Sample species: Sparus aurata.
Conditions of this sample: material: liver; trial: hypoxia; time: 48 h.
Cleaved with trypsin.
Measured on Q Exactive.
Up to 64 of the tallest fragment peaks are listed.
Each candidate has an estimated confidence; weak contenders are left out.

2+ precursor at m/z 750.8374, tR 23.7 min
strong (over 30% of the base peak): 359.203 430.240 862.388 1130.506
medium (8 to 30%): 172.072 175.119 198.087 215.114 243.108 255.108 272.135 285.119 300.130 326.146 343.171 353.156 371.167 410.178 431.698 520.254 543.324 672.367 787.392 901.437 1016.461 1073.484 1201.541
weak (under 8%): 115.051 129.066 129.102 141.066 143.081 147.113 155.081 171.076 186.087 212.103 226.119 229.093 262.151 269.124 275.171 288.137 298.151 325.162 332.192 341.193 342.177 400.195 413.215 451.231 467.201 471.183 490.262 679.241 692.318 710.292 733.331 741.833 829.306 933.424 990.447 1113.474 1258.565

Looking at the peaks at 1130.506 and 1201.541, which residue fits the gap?
For a gap of 71.035, the match is alanine (A), with residue mass 71.037.

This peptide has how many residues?
It contains 17 residues.

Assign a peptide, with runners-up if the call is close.
- AGGGGAGGDNDELAPSR - high, 99%

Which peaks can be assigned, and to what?
int GG = 115.051 | b2 = 129.066 | int GGG = 172.072 | y1 = 175.119 | b3 = 186.087 | a4 = 215.114 | int GGGG = 229.093 | b4 = 243.108 | y2 = 262.151 | a5 = 272.135 | b5 = 300.130 | y3-H2O = 341.193 | y3-NH3 = 342.177 | a6 = 343.171 | b6-H2O = 353.156 | y3 = 359.203 | b6 = 371.167 | b7-H2O = 410.178 | y4-NH3 = 413.215 | y4 = 430.240 | b8-H2O = 467.201 | y5 = 543.324 | y6 = 672.367 | precursor-H2O++ = 741.833 | y7 = 787.392 | b11 = 829.306 | y8 = 901.437 | y9 = 1016.461 | y10 = 1073.484 | y11-NH3 = 1113.474 | y11 = 1130.506 | y12 = 1201.541 | y13 = 1258.565